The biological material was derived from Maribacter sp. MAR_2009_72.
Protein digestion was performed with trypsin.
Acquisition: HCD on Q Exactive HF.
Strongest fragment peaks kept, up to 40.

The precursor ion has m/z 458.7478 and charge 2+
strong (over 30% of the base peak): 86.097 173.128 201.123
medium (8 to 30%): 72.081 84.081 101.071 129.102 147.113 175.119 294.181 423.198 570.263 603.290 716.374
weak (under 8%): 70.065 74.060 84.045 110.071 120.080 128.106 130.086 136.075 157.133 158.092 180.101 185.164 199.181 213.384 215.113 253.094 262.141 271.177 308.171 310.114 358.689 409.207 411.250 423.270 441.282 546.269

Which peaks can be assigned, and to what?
{"147.113": "y1", "294.181": "y2", "409.207": "y3", "546.269": "y4", "603.290": "y5", "716.374": "y6", "358.689": "y6^2", "201.123": "b2", "129.102": "y1-H2O", "130.086": "y1-NH3", "74.060": "a1", "173.128": "a2", "253.094": "int HD", "308.171": "int IGH", "310.114": "int GHD", "423.198": "int IGHD", "72.081": "imm. V", "84.081": "imm. K-NH3", "86.097": "imm. L/I", "110.071": "imm. H", "120.080": "imm. F"}

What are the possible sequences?
TVIGHDFK (confident)

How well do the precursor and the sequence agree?
The deviation from the calculated m/z of 458.7480 is -0.4 ppm.